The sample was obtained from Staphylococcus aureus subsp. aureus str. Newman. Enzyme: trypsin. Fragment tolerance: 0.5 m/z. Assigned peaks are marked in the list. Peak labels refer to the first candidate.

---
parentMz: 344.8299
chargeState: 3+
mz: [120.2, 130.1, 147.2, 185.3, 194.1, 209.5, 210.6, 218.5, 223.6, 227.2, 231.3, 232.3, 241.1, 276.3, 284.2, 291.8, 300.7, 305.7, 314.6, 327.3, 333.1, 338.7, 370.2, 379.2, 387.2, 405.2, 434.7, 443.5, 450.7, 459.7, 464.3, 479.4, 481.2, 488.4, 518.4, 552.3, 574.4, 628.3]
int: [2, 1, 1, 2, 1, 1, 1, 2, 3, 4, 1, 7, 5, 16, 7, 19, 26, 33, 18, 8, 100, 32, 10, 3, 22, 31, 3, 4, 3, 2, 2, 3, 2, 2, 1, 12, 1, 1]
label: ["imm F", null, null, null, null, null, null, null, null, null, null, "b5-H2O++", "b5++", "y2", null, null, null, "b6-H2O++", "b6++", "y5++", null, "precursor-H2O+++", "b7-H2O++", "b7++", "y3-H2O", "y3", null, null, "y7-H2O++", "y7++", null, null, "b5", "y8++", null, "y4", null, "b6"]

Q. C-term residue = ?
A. Residue: lysine (K).

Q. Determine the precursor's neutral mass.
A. The value is 1031.468 Da, the product of (m/z − 1.00728) and 3.

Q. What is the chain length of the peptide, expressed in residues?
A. Residues: 9.

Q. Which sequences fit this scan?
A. GGHQTFEEK
Confidence in the match: near certain, 99%
Competing matches: none

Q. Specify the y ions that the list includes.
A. y2, y3, y4, y5, y7 and y8.